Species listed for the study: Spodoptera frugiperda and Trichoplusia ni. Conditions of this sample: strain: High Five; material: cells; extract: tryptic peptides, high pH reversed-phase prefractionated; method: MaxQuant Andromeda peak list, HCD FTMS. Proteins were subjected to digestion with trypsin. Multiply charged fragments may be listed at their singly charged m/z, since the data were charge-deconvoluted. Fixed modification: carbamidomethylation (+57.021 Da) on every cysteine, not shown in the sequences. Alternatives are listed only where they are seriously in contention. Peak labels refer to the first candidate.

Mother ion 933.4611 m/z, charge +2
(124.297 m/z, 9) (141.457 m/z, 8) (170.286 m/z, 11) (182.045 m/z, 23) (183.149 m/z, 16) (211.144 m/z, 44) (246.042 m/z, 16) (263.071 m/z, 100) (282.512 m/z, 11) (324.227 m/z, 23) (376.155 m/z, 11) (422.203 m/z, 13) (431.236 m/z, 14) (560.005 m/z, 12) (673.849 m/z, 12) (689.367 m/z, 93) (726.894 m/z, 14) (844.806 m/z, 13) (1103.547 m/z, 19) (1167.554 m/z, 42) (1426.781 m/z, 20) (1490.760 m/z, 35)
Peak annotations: 422.203 (y(3)); 689.367 (y(6)); 1167.554 (y(10)); 1490.760 (y(13)); 263.071 (b(2)); 376.155 (b(3)); 1103.547 (y(10)-CH4SO); 1426.781 (y(13)-CH4SO); 183.149 (internal LP-CO); 211.144 (internal LP); 324.227 (internal LPL)
Shortlist:
#1 DM(ox)LPLIYNSNPGLM(ox)QK 90%
PTMs: oxidation on M2 and oxidation on M14
Monoisotopic mass: 1864.9063 Da
Bond coverage: 5 of 15
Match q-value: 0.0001
Residues the ladder does not order: D1-M2, P4-I6, Y7-N10, P11-L13, M14-K16